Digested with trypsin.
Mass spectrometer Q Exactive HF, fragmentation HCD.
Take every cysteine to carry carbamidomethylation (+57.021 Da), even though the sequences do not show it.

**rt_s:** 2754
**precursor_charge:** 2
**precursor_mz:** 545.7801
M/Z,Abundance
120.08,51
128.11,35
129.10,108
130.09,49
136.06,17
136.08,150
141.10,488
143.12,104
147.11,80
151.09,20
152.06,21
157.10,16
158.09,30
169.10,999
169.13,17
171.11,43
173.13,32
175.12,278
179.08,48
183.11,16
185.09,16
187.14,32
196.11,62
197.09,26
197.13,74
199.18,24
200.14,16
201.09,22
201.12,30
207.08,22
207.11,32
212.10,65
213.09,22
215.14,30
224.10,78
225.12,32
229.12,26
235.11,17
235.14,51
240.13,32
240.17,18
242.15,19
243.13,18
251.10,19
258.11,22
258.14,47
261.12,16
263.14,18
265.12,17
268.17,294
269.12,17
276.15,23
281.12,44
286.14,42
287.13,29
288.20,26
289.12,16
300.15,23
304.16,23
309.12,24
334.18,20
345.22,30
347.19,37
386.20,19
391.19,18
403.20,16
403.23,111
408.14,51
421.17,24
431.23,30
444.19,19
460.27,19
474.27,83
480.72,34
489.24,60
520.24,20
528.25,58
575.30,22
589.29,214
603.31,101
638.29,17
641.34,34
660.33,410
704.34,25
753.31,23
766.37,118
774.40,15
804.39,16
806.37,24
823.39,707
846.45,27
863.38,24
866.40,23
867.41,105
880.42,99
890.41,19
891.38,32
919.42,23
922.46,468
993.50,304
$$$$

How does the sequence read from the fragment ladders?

Neutral mass 1089.546 Da (precursor m/z 545.7801, 2+).

y ladder, starting at 19.018 for water plus a proton, read from the C-terminus:
y1 175.12: +156.10 = R
y2 304.16: +129.04 = E
y3 403.23: +99.07 = V
y 589.29: +186.06 = maybe W, or A + D, or E + G; order not shown
y 660.33: +71.04 = A
y 823.39: +163.06 = Y
y 922.46: +99.07 = V
y 993.50: +71.04 = A
Interval from the last y ion to the full peptide (MH+): 97.05 = P

Reading from the N-terminal end, the b series starts at a proton (1.007):
b2 169.10: +168.09 = maybe A + P; order not shown
b3 268.17: +99.07 = V
b4 431.23: +163.06 = Y

These singly charged ions give only part of the sequence: PAVYA{186.06}VER.

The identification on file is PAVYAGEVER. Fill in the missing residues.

The gap of 186.06 is GE, calculated 186.064.
Peptide mass: 1089.545 Da (calculated).

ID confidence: almost certain, 99%
Matched peaks: 136.08 Y immonium; 141.10 a2; 143.12 int. AV-CO; 151.09 b2-H2O; 158.09 y1-NH3; 169.10 b2; 171.11 int. AV; 175.12 y1; 201.12 int. EV-CO; 207.11 int. YA-CO; 229.12 int. EV; 235.11 int. YA; 235.14 int. VY-CO; 240.17 a3; 258.11 int. AGE; 263.14 int. VY; 268.17 b3; 286.14 int. GEV; 287.13 y2-NH3; 304.16 y2; 334.18 int. AVY; 386.20 y3-NH3; 403.20 y7-H2O(2+); 403.23 y3; 421.17 int. YAGE; 431.23 b4; 589.29 y5; 660.33 y6; 806.37 y7-NH3; 823.39 y7; 922.46 y8; 993.50 y9